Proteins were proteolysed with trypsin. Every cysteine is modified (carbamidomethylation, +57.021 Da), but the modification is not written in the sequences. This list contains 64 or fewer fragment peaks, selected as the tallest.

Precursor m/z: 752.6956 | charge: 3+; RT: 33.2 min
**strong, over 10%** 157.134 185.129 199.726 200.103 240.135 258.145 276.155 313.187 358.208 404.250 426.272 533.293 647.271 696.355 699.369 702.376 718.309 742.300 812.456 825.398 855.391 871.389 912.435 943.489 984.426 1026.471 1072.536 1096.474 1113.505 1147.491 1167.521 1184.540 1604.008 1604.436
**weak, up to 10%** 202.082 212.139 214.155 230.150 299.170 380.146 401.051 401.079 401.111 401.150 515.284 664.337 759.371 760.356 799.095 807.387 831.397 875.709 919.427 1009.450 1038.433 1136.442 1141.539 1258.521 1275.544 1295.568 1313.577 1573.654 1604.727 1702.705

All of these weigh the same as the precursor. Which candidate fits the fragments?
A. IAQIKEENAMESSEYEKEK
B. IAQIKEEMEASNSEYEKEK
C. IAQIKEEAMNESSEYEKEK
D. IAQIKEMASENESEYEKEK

Choice B (IAQIKEEMEASNSEYEKEK). Matched fragment ions of the b and y series: 12 for A, 18 for B, 12 for C and 11 for D.

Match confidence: 99%
Ion assignments:
* 157.134 = a2
* 185.129 = b2
* 200.103 = int(AQ)
* 202.082 = int(SN)
* 258.145 = y2-H2O
* 276.155 = y2
* 313.187 = b3
* 380.146 = int(SEY)
* 404.250 = y3
* 426.272 = b4
* 515.284 = y4-H2O
* 533.293 = y4
* 696.355 = y5
* 807.387 = y6-H2O
* 812.456 = b7
* 825.398 = y6
* 912.435 = y7
* 943.489 = b8
* 1009.450 = y8-NH3
* 1026.471 = y8
* 1072.536 = b9
* 1096.474 = y9-NH3
* 1113.505 = y9
* 1167.521 = y10-NH3
* 1184.540 = y10
* 1295.568 = y11-H2O
* 1313.577 = y11
* 1573.654 = y13
* 1702.705 = y14
Another precursor seems to contribute: TKQYEICCQFK (2+), giving b2 230.150, b3 358.208, y5 742.300, y7 984.426, y8 1147.491, y9 1275.544